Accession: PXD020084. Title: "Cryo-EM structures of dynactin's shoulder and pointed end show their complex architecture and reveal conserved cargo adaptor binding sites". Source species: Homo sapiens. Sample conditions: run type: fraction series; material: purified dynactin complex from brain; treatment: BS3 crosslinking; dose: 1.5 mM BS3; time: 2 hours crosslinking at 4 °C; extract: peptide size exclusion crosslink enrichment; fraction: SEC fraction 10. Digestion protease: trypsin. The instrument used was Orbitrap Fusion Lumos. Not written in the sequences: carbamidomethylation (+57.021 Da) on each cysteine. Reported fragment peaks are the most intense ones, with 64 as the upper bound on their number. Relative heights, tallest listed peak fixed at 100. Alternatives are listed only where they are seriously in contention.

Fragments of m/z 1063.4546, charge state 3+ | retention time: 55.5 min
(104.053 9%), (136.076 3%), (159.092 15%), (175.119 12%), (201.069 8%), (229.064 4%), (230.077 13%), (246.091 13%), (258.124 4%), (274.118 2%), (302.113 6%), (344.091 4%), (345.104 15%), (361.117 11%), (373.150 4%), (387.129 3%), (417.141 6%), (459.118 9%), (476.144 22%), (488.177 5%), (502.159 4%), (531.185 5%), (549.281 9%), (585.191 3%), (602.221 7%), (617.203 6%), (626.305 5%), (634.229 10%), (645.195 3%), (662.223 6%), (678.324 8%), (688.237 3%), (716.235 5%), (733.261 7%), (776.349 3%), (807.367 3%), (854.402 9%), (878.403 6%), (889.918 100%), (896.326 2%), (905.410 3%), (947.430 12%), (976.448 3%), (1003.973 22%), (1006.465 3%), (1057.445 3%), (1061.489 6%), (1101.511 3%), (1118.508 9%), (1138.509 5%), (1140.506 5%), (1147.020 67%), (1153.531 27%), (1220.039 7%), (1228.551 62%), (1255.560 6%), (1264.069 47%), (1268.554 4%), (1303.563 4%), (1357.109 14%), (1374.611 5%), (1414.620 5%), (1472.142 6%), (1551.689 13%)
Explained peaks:
175.119 → y1 +R
549.281 → y4 +CTL
678.324 → y5 +E
807.367 → y6 +E
878.403 → y7 +A
1006.465 → y8 +Q
1153.531 → y9 +F
1268.554 → y10 +D
1551.689 → y12 +PW
776.349 → y12^2
854.402 → y13^2 +R
889.918 → y14^2 +A
947.430 → y15^2 +D
1003.973 → y16^2 +I
1061.489 → y17^2 +D
1118.508 → y18^2 +N
1147.020 → y19^2 +G
1228.551 → y20^2 +Y
1264.069 → y21^2 +A
1357.109 → y22^2 +W
1414.620 → y23^2 +D
1472.142 → y24^2 +D
246.091 → b2 +MN
361.117 → b3 +D
476.144 → b4 +D
662.223 → b5 +W
733.261 → b6 +A
896.326 → b7 +Y
1138.509 → y19-NH3^2
1220.039 → y20-NH3^2
1255.560 → y21-NH3^2
229.064 → b2-NH3
344.091 → b3-NH3
459.118 → b4-NH3
645.195 → b5-NH3
716.235 → b6-NH3
634.229 → a5
1057.445 → prec-H2O^3
230.077 → ND internal
258.124 → WA internal
274.118 → DW-CO internal
302.113 → DW internal
345.104 → NDD internal
373.150 → DWA internal
417.141 → DDW internal
488.177 → DDWA internal
531.185 → NDDW internal
104.053 → imm(M)
136.076 → imm(Y)
159.092 → imm(W)
Candidate peptides:
* MNDDWAYGNDIDARPWDFQAEECTLR (confident)
PTMs: only the fixed ones
Chemical formula: C137H194N38O47S2
Theoretical neutral mass: 3187.3400 Da
Mass error: +0.6 ppm
Matched intensity: 92%
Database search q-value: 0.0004
Protein match: Striatin-interacting protein 2 (STRIP2, Q9ULQ0)
Stretches of unproven order: M1-N2, P15-W16, C23-L25